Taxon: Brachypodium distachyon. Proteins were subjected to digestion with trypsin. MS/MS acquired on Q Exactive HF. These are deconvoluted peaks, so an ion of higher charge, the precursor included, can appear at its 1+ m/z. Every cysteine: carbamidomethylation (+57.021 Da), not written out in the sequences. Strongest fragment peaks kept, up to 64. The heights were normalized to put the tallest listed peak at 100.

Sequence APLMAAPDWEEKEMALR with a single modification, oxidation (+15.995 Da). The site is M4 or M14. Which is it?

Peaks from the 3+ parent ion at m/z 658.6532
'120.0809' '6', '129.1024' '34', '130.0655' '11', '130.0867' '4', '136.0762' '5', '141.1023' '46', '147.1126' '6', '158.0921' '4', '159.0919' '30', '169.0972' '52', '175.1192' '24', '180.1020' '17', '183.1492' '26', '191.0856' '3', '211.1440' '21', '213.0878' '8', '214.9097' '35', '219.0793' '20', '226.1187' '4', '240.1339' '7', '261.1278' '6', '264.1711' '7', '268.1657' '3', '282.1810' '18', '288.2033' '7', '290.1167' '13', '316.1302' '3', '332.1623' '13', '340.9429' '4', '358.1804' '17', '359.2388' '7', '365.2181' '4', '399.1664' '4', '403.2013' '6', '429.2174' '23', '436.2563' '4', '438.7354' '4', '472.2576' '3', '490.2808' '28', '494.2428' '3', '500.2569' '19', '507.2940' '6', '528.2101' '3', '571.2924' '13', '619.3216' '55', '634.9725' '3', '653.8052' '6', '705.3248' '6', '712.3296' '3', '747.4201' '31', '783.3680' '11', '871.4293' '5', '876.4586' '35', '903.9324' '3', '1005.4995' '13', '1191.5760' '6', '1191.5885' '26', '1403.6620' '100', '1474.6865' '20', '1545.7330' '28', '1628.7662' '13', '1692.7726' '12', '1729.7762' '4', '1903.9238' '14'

y5 at 619.3216, y7 at 876.4586 and y11 at 1403.6620 will fit M4 but will not fit M14. The modification is located at M4, i.e. APLM[+15.9949]AAPDWEEKEMALR.

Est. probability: 0.99
Annotated peaks: 175.1192: y1; 288.2033: y2; 359.2388: y3; 490.2808: y4; 619.3216: y5; 747.4201: y6; 876.4586: y7; 438.7354: y7 2+; 1005.4995: y8; 1191.5885: y9; 653.8052: y10 2+; 1403.6620: y11; 1474.6865: y12; 1545.7330: y13; 1692.7726: y14; 634.9725: y16 3+; 169.0972: b2; 282.1810: b3; 429.2174: b4; 500.2569: b5; 571.2924: b6; 783.3680: b8; 158.0921: y1-NH3; 494.2428: y8-H2O 2+; 1628.7662: y14-CH4SO; 264.1711: b3-H2O; 365.2181: b4-CH4SO; 436.2563: b5-CH4SO; 507.2940: b6-CH4SO; 141.1023: a2; 472.2576: a5; 183.1492: int(PL-CO); 191.0856: int(M[+15.9949]A-CO); 211.1440: int(PL); 213.0878: int(PD); 219.0793: int(M[+15.9949]A); 240.1339: int(AAP); 261.1278: int(LM[+15.9949]); 290.1167: int(M[+15.9949]AA); 316.1302: int(WE); 332.1623: int(LM[+15.9949]A); 358.1804: int(PLM[+15.9949]); 399.1664: int(PDW); 403.2013: int(LM[+15.9949]AA); 528.2101: int(PDWE); 159.0919: imm(W)